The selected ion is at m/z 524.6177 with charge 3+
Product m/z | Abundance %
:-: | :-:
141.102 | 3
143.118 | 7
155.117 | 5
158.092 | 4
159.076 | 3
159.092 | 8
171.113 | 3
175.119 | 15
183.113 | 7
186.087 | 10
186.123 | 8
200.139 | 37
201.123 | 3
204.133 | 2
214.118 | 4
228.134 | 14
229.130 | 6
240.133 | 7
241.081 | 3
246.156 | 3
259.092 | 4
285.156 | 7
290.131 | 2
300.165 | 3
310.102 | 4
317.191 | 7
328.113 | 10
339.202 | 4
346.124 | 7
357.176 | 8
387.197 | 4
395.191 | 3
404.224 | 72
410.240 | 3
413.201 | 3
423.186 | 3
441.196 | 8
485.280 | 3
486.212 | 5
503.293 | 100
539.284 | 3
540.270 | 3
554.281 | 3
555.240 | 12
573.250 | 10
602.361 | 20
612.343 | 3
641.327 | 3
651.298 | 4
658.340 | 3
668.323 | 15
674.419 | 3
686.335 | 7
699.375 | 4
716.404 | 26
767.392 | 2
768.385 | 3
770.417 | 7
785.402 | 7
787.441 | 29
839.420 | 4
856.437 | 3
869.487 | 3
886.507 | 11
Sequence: NIEESIVANVVSAAR, 99%
Modifications: none; Error: -0.1 ppm; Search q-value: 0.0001; Source protein: Synaptopodin-2 (Synpo2, D4A702); Position in protein: 1150-1164; Protein's organism: Rattus norvegicus; Observed mass: 1570.831 Da
Annotation: 503.293 -> y5; 404.224 -> y4; 200.139 -> a2; 787.441 -> y8; 716.404 -> y7; 602.361 -> y6; 668.323 -> b6-H2O; 175.119 -> y1; 228.134 -> b2; 555.240 -> b5-H2O; 886.507 -> y9; 328.113 -> int. EES-H2O; 573.250 -> b5; 186.087 -> int. AN; 186.123 -> int. NV-CO; 357.176 -> b3; 785.402 -> b7; 317.191 -> y3; 770.417 -> y8-NH3; 183.113 -> int. SI-H2O; 686.335 -> b6; 346.124 -> int. EES; 285.156 -> int. VAN; 143.118 -> int. VA-CO; 229.130 -> y2-NH3; 158.092 -> y1-NH3; 214.118 -> int. NV; 259.092 -> int. EE; 387.197 -> y4-NH3; 699.375 -> y7-NH3; 839.420 -> b8-NH3; 856.437 -> b8; 300.165 -> y3-NH3; 201.123 -> int. SI; 246.156 -> y2; 485.280 -> y5-H2O; 171.113 -> int. VA; 658.340 -> a6; 159.076 -> int. SA; 869.487 -> y9-NH3; 241.081 -> int. EE-H2O; 767.392 -> b7-H2O

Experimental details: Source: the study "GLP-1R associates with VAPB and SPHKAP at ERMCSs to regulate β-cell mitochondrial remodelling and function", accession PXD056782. The sample was obtained from Rattus norvegicus. Experimental condition: material: beta cell line (insulinoma cells); extract: anti-FLAG co-immunoprecipitate, on-bead tryptic digest. The proteins had been digested by trypsin. Data were collected with HCD fragmentation on Q Exactive.